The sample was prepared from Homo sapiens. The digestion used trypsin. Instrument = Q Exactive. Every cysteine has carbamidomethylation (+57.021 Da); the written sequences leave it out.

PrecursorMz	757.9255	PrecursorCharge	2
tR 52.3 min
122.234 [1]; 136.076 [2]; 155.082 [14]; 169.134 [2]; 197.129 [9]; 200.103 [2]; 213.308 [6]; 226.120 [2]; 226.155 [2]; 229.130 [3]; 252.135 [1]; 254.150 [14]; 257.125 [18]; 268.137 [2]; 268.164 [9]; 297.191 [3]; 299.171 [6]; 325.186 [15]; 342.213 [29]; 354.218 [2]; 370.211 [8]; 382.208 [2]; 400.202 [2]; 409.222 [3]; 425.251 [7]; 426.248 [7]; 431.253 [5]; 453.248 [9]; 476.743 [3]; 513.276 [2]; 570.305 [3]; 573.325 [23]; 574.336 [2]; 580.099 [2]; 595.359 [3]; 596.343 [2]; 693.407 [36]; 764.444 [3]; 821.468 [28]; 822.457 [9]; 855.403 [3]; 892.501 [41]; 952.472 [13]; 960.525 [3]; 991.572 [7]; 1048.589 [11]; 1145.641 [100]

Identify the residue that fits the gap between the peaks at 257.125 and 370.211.
gap=113.086; residue=leucine or isoleucine (L/I); residue mass=113.084

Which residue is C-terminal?
R, that is, arginine.

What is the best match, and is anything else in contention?
GAAGLPGVAGAPGLPGPR (secure)

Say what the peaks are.
internal PG 155.082; b3 200.103; internal GAP 226.120; a4 229.130; internal PGP 252.135; internal PGV 254.150; b4 257.125; internal GLP 268.164; internal VAGA 299.171; internal GLPG 325.186; a5 342.213; b5 370.211; internal PGVAG 382.208; y4-17 409.222; y4 426.248; internal PGVAGA 453.248; y13^2 573.325; y6 596.343; y7 693.407; y8 764.444; y9 821.468; b11 822.457; y10 892.501; y11 991.572; y12 1048.589; y13 1145.641

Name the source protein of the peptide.
Collagen alpha-2(I) chain (COL1A2, P08123), residues 310 to 327.